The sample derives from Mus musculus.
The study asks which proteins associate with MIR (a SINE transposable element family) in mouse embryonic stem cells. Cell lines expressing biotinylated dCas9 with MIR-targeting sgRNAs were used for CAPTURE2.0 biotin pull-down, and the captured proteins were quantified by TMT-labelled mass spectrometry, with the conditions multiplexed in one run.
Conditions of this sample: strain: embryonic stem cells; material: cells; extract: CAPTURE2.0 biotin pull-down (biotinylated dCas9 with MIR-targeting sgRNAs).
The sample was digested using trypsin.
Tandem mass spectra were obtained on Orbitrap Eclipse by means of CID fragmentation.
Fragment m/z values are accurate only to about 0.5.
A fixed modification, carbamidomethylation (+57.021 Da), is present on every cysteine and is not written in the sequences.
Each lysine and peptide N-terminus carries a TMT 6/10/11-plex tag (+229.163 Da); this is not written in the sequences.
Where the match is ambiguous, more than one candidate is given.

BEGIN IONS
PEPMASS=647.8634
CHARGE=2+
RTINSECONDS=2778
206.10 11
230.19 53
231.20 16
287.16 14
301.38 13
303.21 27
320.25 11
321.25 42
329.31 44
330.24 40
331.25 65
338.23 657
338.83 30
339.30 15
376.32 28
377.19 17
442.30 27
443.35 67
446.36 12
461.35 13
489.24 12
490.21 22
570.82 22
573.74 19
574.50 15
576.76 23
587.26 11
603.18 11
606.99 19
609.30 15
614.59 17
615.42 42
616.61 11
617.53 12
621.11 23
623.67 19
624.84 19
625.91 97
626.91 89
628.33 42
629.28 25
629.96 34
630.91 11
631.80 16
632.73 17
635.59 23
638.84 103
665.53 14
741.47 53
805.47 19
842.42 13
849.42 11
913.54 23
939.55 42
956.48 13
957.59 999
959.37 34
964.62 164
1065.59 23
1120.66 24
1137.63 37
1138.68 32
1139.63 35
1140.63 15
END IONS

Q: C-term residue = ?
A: The residue is arginine (R).

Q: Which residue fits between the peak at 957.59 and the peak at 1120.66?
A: Gap 163.07: tyrosine (Y), residue mass 163.06.

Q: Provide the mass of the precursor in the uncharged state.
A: 1293.712 Da, where the mass equals 2 times (m/z − 1.00728).

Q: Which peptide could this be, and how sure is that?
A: TPSLITDYR
Confidence: confident, 98%

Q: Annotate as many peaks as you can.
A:
338.23 → y(2)
964.62 → y(8)
331.25 → b(1)
628.33 → b(4)
741.47 → b(5)
957.59 → b(7)
1120.66 → b(8)
321.25 → y(2)-NH3
939.55 → b(7)-H2O
303.21 → a(1)
638.84 → parent-H2O++

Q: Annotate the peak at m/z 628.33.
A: For m/z 628.33, the assignment is b(4): the first 4 residues (TPSL), charge 1+.